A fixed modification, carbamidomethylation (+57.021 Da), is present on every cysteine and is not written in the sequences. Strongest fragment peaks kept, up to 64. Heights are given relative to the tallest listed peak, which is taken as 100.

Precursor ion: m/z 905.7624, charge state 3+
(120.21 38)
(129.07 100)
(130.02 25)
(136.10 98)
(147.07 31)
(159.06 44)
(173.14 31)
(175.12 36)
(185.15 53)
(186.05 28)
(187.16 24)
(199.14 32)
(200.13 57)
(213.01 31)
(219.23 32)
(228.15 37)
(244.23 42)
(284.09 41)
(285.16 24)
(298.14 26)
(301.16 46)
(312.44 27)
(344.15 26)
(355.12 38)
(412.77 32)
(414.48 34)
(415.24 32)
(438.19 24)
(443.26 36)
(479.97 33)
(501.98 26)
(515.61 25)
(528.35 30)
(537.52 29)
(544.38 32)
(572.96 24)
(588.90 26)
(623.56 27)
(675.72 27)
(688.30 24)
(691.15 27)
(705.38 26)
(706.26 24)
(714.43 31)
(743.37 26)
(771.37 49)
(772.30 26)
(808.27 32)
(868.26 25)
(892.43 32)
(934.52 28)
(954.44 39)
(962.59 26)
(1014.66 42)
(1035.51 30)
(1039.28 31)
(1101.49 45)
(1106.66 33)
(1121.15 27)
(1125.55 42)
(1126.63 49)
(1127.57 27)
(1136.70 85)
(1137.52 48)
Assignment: AGDWKPLADFYTEDATYGWNIGPK - 99%
Modifications: none
Monoisotopic mass: 2714.2653 Da
Cleavages seen: 14 of 23
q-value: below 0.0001
Neutral mass: 2714.265 Da
Order not shown by the fragments: A1-G2, D3-D9, Y11-T12, E13-D14
Interpreted peaks: [(120.21, "Imm-F"), (129.07, "b2"), (136.10, "Imm-Y"), (147.07, "y1"), (159.06, "Imm-W"), (244.23, "y2"), (301.16, "y3"), (414.48, "y4"), (528.35, "y5"), (675.72, "y12++"), (714.43, "y6"), (771.37, "y7"), (772.30, "y7 M+1"), (808.27, "y14++"), (934.52, "y8"), (954.44, "b9"), (1035.51, "y9"), (1101.49, "b10"), (1106.66, "y10")]

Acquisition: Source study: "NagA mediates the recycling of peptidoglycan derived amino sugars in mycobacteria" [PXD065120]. Sample origin: Mycolicibacterium smegmatis. Sample details: material: whole cells; medium: Middlebrook 7H9; time: mid-exponential phase (OD600 0.8); genotype: nagA deletion mutant. The peptides result from digestion with trypsin. Data acquired on Orbitrap Fusion. Fragment masses are of low resolution, good to about 0.5 m/z.